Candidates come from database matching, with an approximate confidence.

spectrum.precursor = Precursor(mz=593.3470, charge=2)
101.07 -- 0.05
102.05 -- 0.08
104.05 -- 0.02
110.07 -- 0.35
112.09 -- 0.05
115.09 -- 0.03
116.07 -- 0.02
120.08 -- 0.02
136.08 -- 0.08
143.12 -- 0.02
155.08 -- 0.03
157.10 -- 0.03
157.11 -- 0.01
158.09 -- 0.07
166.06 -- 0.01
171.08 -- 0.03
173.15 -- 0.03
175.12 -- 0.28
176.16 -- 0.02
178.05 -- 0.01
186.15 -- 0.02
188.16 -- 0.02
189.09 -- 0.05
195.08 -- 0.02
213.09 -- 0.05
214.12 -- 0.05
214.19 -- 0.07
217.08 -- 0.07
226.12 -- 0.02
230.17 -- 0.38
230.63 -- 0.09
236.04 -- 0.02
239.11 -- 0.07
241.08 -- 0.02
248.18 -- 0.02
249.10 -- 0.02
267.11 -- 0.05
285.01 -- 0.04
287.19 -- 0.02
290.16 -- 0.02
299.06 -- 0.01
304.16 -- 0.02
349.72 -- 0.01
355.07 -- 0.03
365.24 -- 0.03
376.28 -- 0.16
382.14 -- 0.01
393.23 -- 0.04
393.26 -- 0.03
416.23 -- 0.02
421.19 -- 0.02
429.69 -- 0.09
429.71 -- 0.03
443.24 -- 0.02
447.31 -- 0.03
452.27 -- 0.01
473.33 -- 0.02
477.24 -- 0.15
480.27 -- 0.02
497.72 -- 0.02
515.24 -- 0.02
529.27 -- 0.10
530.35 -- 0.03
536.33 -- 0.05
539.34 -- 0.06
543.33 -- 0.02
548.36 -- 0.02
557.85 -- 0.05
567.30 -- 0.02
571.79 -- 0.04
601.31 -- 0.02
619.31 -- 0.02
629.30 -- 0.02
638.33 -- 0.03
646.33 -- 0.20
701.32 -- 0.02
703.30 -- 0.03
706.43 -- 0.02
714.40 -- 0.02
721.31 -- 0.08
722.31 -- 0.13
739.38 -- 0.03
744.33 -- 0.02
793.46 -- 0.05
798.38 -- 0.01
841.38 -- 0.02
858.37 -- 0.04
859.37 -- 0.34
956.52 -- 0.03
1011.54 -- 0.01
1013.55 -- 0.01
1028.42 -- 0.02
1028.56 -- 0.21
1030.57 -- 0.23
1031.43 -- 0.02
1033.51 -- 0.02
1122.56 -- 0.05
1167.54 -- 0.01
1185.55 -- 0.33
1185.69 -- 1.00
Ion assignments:
| m/z | ion |
|---|---|
| 376.28 | y1+ |
| 447.31 | y2+ |
| 548.36 | y3+ |
| 706.43 | y5+ |
| 793.46 | y6+ |
| 393.23 | b1+ |
| 480.27 | b2+ |
| 567.30 | b3+ |
| 638.33 | b4+ |
| 739.38 | b5+ |
| 530.35 | y3-H2O+ |
| 365.24 | a1+ |
| 452.27 | a2+ |
| 1185.69 | parent+ |
| 136.08 | imm Y |
| 230.17 | cleaved tag |
Rank 1: (+229.16)-YSSATAK(+229.16) (confidence 75%) or something else (confidence 25%)

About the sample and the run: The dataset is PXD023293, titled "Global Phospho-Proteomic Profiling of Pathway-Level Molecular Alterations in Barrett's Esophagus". The sample derives from Homo sapiens. Sample details: material: esophageal biopsy; multiplexed: Barrett's esophagus, paired adjacent normal and non-Barrett's control biopsies. Digest: trypsin. Tandem mass spectra were obtained on Q Exactive HF-X. Fragment peaks have been charge-reduced to 1+ wherever their charge could be determined.